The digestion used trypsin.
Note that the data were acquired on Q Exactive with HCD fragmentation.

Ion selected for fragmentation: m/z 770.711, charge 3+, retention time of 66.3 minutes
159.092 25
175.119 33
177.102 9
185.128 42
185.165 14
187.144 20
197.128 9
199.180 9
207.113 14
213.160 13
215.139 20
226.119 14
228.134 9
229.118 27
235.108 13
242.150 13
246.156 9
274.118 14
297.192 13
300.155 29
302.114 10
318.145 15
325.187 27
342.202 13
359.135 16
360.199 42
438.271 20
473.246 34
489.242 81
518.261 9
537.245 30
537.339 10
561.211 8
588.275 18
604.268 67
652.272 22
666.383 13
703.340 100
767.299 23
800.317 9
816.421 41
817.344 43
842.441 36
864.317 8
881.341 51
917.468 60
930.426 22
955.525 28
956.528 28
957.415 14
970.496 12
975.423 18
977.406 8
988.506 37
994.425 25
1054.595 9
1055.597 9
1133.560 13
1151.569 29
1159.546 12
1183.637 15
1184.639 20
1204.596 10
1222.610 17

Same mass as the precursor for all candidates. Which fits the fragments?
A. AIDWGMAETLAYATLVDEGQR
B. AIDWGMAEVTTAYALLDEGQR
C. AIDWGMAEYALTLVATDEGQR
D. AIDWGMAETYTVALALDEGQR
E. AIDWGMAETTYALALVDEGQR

A, peptide AIDWGMAETLAYATLVDEGQR.

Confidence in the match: 99%
Peak annotations:
- y6, 703.340
- y4, 489.242
- y5, 604.268
- y8, 917.468
- b2, 185.128
- y3, 360.199
- y7, 816.421
- y9, 988.506
- y1, 175.119
- y10, 1151.569
- b3, 300.155
- int. ID, 229.118
- imm W, 159.092
- int. TL, 215.139
- int. TL-CO, 187.144
- b9, 975.423
- y11, 1222.610
- int. DWG, 359.135
- int. DW-CO, 274.118
- int. AY-CO, 207.113
- b9-H2O, 957.415
- int. LV-CO, 185.165
- int. LV, 213.160
- y10-H2O, 1133.560
- int. AY, 235.108
- b11, 1159.546
- y9-H2O, 970.496
- int. DW, 302.114
- y11-H2O, 1204.596
- int. TL-H2O, 197.128